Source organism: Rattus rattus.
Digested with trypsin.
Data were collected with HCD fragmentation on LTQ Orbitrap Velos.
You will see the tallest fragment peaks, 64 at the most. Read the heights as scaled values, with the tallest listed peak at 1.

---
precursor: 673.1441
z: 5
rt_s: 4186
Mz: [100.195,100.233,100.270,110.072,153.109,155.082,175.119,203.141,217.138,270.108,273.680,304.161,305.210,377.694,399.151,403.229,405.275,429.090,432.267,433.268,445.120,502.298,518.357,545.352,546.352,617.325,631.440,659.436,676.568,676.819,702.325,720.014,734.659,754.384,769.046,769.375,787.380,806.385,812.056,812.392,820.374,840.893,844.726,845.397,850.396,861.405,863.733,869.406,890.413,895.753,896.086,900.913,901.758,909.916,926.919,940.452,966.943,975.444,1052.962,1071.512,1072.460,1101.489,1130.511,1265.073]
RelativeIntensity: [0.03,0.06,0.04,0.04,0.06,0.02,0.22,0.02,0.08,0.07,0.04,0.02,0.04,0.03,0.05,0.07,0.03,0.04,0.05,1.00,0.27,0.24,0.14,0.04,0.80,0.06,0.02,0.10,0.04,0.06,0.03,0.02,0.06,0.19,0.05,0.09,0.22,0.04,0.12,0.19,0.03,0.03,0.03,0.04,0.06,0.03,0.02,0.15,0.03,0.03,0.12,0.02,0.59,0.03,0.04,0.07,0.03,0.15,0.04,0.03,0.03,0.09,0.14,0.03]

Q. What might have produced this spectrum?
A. [iTRAQ8plex]-QLIPGDEFALREDGLFC[Carbamidomethyl]RADHDVVER, probability 99%

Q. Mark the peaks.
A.
imm. H 110.072
int(PG) 155.082
y1 175.119
int(PGD) 270.108
y2 304.161
intact tag 305.210
y6^2+ 377.694
int(PGDE) 399.151
y3 403.229
a1 405.275
b1 433.268
y4 502.298
a2 518.357
b2 546.352
y5 617.325
a3 631.440
b3 659.436
y11^2+ 702.325
y18^3+ 720.014
y6 754.384
y19^3+ 769.046
y19^3+ isotope 769.375
y13^2+ 787.380
y20^3+ 812.056
y20^3+ isotope 812.392
y21^3+ 850.396
y7 869.406
y15-17^2+ 900.913
y23^3+ 901.758
y8 940.452